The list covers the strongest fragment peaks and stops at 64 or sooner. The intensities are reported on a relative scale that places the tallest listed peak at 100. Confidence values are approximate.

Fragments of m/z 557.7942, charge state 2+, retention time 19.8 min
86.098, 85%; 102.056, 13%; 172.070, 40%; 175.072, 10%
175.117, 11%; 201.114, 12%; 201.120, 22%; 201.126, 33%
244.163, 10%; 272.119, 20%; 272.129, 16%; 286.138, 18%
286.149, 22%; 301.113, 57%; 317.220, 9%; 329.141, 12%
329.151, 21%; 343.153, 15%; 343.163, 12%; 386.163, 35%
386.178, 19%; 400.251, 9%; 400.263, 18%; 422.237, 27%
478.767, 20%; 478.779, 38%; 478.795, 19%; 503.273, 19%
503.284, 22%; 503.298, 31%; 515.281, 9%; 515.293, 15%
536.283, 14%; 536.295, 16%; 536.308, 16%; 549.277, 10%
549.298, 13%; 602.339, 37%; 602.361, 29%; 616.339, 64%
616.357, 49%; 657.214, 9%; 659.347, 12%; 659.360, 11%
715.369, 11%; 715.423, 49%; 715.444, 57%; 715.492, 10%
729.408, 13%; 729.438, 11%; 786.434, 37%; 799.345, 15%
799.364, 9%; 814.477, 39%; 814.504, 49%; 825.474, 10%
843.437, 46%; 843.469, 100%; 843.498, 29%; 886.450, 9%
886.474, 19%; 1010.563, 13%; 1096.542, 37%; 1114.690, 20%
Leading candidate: (+43.01)-DLGGLTDRPK
ID confidence: 50%
Peak identities: y8 843.469; Imm-L/I 86.098; y5 616.339; y9(2+) 478.779; y7 786.434; b4 386.163; y8(2+) 422.237; y3 400.263; b2 272.129; y4 515.293; b3 329.141; y6 729.438; y8-18 825.474; y2 244.163; prec-17(2+) 549.277

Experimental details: The specimen is from Streptomyces globisporus. Experimental condition: material: mycelium; setting: rhizosphere isolate of wild medicinal plants; medium: ISP-4 broth; time: 3 days growth; extract: intracellular proteins, tryptic digest. Digestion: trypsin. The instrument was TripleTOF 5600.